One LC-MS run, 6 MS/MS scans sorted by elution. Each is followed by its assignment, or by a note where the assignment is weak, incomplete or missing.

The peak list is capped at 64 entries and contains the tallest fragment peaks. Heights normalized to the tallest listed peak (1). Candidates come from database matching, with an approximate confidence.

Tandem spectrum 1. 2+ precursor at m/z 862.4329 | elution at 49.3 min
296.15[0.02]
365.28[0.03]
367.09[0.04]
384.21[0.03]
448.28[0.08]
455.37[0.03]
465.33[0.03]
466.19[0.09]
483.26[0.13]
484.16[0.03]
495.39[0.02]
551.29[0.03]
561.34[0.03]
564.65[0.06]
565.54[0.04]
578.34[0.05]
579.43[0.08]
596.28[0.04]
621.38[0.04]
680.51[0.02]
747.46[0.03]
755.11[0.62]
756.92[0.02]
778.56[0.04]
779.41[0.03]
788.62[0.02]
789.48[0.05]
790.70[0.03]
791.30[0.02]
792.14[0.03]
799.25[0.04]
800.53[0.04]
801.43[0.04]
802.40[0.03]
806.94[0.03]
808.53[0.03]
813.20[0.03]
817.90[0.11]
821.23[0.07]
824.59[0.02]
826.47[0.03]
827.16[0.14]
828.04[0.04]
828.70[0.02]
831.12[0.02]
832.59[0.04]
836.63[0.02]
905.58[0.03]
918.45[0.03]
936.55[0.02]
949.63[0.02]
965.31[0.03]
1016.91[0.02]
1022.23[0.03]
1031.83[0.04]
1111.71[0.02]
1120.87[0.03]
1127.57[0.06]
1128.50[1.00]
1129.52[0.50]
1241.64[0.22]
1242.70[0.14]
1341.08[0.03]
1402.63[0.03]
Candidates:
  TNPAVIPIEC(+57.02)H(+57.02)YPR [65%]
Measured neutral mass: 1722.851 Da
Fragment matches:
1128.50 y8
755.11 y12(2+)
1129.52 y8 iso1
1241.64 y9
1242.70 y9 iso1
483.26 b5
466.19 b5-NH3
579.43 b6-NH3
578.34 b6-H2O
596.28 b6
621.38 y9(2+)
367.09 b4-NH3
384.21 b4
484.16 b5 iso1
465.33 b5-H2O
296.15 b3-NH3

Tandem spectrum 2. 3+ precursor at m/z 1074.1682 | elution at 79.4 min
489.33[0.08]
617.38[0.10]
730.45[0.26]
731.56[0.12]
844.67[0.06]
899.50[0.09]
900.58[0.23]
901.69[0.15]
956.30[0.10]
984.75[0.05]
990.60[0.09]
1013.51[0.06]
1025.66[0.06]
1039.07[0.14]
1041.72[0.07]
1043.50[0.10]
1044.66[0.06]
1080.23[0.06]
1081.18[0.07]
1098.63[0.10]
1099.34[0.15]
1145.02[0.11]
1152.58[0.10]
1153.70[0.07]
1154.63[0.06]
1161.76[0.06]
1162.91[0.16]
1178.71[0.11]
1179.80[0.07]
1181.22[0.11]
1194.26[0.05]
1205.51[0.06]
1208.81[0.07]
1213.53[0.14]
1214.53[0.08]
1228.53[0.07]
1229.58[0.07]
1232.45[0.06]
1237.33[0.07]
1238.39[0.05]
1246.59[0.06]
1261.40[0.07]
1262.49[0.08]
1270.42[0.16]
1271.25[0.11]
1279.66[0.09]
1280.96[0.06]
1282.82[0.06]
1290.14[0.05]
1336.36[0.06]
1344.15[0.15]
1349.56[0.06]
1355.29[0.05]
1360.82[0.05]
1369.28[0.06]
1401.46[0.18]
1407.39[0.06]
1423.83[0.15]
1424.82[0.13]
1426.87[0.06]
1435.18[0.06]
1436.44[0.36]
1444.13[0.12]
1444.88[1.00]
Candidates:
  (+57.02)-FESNFNTQATNRNTDGSTDYGILQINSR [20%]
  FE(+57.02)SNFNTQATNRNTDGSTDYGILQINSR [20%]
These differ only in where the modification sits.
Measured neutral mass: 3219.483 Da
Fragment matches (first sequence):
730.45 y6
900.58 y8
1270.42 y23(2+)
1162.91 y21(2+)
901.69 y8 iso1
1423.83 y13
1213.53 y22(2+)
1424.82 y13 iso1
1444.13 y26(2+)
731.56 y6 iso1
1178.71 y10
617.38 y5
1098.63 y20(2+)
1279.66 y11
899.50 b15(2+)
489.33 y4
1179.80 y10 iso1
1435.18 y26-H2O(2+)

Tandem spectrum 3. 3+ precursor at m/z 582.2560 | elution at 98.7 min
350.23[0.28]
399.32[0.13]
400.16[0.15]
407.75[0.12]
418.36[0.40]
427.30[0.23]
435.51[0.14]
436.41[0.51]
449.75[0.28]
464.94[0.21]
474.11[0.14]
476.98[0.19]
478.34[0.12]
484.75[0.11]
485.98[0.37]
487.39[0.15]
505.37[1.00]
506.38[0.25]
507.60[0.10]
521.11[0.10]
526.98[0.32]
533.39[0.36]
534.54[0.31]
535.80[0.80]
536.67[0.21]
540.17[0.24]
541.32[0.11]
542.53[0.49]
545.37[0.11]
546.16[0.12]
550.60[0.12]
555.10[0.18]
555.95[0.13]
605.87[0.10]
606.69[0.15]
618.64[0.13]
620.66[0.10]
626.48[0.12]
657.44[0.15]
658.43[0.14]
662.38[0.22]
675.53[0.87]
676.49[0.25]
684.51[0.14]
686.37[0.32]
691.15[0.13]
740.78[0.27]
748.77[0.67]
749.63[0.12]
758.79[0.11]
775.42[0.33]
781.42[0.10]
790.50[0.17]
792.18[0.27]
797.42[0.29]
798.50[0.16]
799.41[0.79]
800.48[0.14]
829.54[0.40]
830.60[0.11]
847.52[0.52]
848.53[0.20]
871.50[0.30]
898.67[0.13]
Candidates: no confident match
Measured neutral mass: 1743.746 Da

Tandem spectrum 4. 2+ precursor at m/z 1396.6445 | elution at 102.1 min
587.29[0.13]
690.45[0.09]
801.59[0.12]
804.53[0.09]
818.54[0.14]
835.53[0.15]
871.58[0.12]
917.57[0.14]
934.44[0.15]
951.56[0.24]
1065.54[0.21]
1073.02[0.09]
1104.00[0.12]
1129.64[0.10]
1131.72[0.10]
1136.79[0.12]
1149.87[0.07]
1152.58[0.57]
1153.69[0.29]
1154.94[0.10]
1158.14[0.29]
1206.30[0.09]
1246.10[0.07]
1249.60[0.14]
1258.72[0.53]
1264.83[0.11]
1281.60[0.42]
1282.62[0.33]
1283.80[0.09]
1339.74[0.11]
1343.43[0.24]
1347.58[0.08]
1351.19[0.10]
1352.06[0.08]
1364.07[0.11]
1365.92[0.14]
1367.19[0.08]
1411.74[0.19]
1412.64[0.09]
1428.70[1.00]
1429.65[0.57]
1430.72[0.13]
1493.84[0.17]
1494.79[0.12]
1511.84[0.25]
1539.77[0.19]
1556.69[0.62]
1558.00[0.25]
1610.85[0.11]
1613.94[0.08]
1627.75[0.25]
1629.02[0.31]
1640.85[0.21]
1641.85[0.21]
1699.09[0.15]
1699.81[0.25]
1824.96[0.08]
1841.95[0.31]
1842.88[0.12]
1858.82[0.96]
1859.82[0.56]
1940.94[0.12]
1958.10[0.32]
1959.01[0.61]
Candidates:
  (+57.02)-GYSLGNWVC(+57.02)AAKFESNFNTQATNR [75%]
Measured neutral mass: 2791.274 Da
Fragment matches:
1428.70 y12
1858.82 y16
1556.69 y13
1429.65 y12 iso1
1152.58 y10
1859.82 y16 iso1
1281.60 y11
1282.62 y11 iso1
1958.10 y17
1841.95 b16
1153.69 y10 iso1
1627.75 y14
1699.81 a15
1511.84 b13
951.56 y8
1640.85 b14
1641.85 b14 iso1
1065.54 y9
1539.77 y13-NH3
1411.74 y12-NH3
1493.84 b13-H2O
1699.09 y15
934.44 b8
835.53 b7
818.54 b7-NH3
917.57 b8-NH3
1842.88 b16 iso1
1494.79 b13-H2O iso1
1940.94 y17-NH3
1610.85 y14-NH3
1339.74 y23(2+)
1129.64 y19(2+)
804.53 y7
1412.64 y12-NH3 iso1
690.45 y6
1347.58 b12-NH3
1824.96 b16-NH3

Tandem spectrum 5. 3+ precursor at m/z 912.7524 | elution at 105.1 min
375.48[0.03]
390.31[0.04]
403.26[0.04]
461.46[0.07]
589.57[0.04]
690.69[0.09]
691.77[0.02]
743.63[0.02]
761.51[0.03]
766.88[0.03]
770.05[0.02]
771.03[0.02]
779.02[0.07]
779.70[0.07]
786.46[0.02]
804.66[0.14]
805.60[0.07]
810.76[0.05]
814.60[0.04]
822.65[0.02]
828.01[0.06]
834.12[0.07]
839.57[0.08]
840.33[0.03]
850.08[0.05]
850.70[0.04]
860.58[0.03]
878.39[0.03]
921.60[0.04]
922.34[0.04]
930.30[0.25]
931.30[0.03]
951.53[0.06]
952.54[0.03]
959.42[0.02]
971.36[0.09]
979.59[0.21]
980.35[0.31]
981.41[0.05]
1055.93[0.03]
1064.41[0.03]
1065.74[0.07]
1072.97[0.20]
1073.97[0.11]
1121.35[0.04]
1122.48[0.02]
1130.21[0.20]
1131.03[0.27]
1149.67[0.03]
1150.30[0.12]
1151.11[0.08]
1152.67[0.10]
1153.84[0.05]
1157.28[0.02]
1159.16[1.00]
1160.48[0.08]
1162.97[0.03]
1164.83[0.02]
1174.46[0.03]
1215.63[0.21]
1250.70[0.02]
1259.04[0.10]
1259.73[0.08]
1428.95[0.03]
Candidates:
  GYSLGN(+0.98)WVC(+57.02)AAKFESNFNTQATNR [80%]
Measured neutral mass: 2735.235 Da
Fragment matches:
930.30 y16(2+)
979.59 y17(2+)
1072.97 y18(2+)
804.66 y7
1152.67 y10
1259.04 y22(2+)
690.69 y6
839.57 y22(3+)
805.60 y7 iso1
779.02 y13(2+)
461.46 y4
1065.74 y9
951.53 y8
850.08 y15(2+)
1153.84 y10 iso1
589.57 y5
814.60 y14(2+)
952.54 y8 iso1
1174.46 b21(2+)
860.58 b8-H2O
761.51 b7-H2O
1428.95 y12
691.77 y6 iso1

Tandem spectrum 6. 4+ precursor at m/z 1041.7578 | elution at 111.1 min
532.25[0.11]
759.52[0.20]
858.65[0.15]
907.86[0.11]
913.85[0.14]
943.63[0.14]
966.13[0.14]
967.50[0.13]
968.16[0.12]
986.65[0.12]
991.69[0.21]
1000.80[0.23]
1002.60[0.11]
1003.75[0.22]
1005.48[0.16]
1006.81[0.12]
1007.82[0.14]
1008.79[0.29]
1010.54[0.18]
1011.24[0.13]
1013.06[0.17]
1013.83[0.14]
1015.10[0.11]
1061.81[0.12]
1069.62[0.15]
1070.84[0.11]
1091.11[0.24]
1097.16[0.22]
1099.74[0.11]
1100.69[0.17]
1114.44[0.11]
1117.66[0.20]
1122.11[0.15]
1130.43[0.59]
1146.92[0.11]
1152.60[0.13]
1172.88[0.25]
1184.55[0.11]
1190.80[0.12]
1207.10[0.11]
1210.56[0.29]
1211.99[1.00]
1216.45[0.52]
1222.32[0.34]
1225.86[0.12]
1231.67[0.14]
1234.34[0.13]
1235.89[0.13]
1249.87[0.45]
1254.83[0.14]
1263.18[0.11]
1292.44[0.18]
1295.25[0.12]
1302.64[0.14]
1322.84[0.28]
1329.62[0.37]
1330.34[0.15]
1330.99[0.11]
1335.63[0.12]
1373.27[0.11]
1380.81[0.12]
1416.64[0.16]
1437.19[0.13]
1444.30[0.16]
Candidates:
  LASTQPGC(+57.02)QPTQTTDAFVLFHFPVTQC(+71.04)GTTVQVIEDR [40%]
Measured neutral mass: 4163.002 Da
Fragment matches:
1222.32 y32(3+)
1008.79 y26(3+) or b19(2+)
1322.84 b24(2+)
759.52 y6
1117.66 y10
858.65 y7
943.63 b18-H2O(2+) or b9
1437.19 b26(2+)
1373.27 b25(2+)
532.25 y4

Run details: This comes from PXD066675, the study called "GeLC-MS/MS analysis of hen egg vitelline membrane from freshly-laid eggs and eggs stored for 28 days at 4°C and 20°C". The sample derives from Gallus gallus. Conditions of this sample: strain: Lohmann Tradition laying hens; material: egg vitelline membrane; time: 28 days storage; treatment: storage at 4 °C. Protein digestion was performed with trypsin. Instrument for these spectra: LTQ Orbitrap Velos. Fragments were measured at unit resolution, so match them within 0.5 m/z.